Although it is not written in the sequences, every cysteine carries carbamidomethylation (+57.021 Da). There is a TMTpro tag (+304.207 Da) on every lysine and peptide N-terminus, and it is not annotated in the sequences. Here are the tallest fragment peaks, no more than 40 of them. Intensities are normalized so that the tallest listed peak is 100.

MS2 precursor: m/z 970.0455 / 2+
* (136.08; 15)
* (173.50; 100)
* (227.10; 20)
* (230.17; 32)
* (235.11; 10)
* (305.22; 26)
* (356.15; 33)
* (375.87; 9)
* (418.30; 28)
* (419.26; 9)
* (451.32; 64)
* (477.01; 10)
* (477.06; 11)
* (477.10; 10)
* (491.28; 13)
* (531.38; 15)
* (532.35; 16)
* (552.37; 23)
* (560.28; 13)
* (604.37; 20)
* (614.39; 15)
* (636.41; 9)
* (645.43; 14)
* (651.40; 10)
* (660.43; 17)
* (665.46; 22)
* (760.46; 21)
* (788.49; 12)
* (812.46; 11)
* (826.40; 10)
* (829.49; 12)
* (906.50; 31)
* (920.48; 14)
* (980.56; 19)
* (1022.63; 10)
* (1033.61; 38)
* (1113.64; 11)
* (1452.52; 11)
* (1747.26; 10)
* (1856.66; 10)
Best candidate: ILEMDPSNVQGK [confident]
Modifications: only the fixed ones
Theoretical neutral mass: 1938.0741 Da
Matched intensity: 29%
Bond coverage: 6 of 11
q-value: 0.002
Precursor neutral mass: 1938.076 Da
Residues the ladder does not order: M4-D5, P6-V9, Q10-G11
Interpreted peaks: tag ion at 305.22 | b1 at 418.30 | y1 at 451.32 | b2 at 531.38 | y3 at 636.41 | b3 at 660.43 | b5 at 906.50 | y7 at 1033.61

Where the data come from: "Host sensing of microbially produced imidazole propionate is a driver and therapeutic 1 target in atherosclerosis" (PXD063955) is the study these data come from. The sample material stems from Mus musculus. The digest was prepared with trypsin. Acquisition: HCD on Orbitrap Fusion.